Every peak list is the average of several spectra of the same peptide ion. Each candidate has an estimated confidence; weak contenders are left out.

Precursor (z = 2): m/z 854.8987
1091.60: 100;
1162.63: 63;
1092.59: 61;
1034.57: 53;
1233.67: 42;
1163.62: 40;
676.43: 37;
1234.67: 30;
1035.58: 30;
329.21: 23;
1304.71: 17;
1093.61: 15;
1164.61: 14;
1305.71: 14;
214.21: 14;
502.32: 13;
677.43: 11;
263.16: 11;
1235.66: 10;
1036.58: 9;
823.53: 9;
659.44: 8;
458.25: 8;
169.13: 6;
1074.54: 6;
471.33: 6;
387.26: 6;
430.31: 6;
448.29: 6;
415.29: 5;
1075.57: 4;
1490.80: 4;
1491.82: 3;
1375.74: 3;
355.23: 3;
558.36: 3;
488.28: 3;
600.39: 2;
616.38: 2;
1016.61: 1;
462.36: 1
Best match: AFDAAAAGPNFPWMSR
Assignment confidence: high, 99%
Chemical formula: C78H109N21O21S
Theoretical neutral mass: 1707.7828 Da
Matched intensity: 79%
Bonds covered: 9 of 15
Stretches of unproven order: A1-F2, P9-N10, P12-R16
Peaks accounted for: b4-H2O at 387.26, a5 at 448.29, b5-H2O at 458.25, b7-H2O at 600.39, y5-NH3 at 659.44, y5 at 676.43, y5 iso1 at 677.43, y6 at 823.53, y8 at 1034.57, y8 iso1 at 1035.58, y9-NH3 at 1074.54, y9-NH3 iso1 at 1075.57, y9 at 1091.60, y9 iso1 at 1092.59, y10 at 1162.63, y10 iso1 at 1163.62, y11 at 1233.67, y11 iso1 at 1234.67, y12 at 1304.71, y12 iso1 at 1305.71, y13 at 1375.74, y14 at 1490.80, y14 iso1 at 1491.82

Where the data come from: Sample organism: Zea mays. Fragmentation by HCD. MS2 resolution: low (0.5 m/z tolerance).